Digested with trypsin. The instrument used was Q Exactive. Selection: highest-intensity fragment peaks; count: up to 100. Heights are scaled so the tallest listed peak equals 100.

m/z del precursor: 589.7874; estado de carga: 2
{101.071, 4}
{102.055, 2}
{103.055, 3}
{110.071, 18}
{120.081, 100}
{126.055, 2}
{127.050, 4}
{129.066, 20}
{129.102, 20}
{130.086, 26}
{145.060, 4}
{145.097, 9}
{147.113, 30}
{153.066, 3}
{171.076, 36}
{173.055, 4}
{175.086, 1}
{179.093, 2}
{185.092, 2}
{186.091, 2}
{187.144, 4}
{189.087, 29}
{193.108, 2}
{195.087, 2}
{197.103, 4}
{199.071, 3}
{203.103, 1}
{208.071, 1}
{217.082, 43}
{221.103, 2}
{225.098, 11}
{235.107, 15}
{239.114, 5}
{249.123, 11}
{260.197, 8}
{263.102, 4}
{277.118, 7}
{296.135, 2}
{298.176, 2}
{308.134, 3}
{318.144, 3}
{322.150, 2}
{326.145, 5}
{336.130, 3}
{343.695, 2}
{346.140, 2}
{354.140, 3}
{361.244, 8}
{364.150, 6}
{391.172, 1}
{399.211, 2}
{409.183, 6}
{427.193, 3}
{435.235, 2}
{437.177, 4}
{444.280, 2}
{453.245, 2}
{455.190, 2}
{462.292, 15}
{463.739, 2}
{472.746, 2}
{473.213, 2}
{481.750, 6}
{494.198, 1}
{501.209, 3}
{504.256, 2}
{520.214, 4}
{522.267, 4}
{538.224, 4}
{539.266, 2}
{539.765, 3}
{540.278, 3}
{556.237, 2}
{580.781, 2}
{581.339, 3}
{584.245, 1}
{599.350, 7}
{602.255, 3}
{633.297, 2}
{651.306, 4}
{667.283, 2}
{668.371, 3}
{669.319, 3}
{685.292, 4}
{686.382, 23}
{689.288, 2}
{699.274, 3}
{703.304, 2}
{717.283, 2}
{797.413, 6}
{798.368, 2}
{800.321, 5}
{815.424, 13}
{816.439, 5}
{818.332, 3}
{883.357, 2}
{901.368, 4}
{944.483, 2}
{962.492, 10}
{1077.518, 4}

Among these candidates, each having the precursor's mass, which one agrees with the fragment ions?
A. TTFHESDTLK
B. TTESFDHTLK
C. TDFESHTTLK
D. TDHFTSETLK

Option C. b and y ions matched to peaks: 8 for A, 7 for B, 16 for C and 13 for D.

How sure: confident, 99%
Explained peaks:
y1	147.11
y2	260.20
y3	361.24
y4	462.29
y5	599.35
y6	686.38
y6++	343.70
y7	815.42
y8	962.49
y8++	481.75
y9	1077.52
y9++	539.27
b2	217.08
b3	364.15
b6	717.28
b7	818.33
y1-H2O	129.10
y1-NH3	130.09
y4-H2O	444.28
y5-H2O	581.34
y6-H2O	668.37
y7-H2O	797.41
y7-H2O++	399.21
y8-H2O	944.48
y8-H2O++	472.75
b2-H2O	199.07
b3-H2O	346.14
b6-H2O	699.27
b7-H2O	800.32
b8-H2O	901.37
a2	189.09
a6	689.29
precursor-H2O++	580.78
int. TT-H2O	185.09
int. SH-CO	197.10
int. TT	203.10
int. HT-H2O	221.10
int. SH	225.10
int. DF-CO	235.11
int. HT	239.11
int. FE-CO	249.12
int. DF	263.10
int. FE	277.12
int. SHT-H2O	308.13
int. SHT	326.15
int. ESH-H2O	336.13
int. ESH	354.14
int. SHTT	427.19
int. HTTL	453.25
int. ESHT	455.19
int. FESH	501.21
immonium E	102.06
immonium H	110.07
immonium F	120.08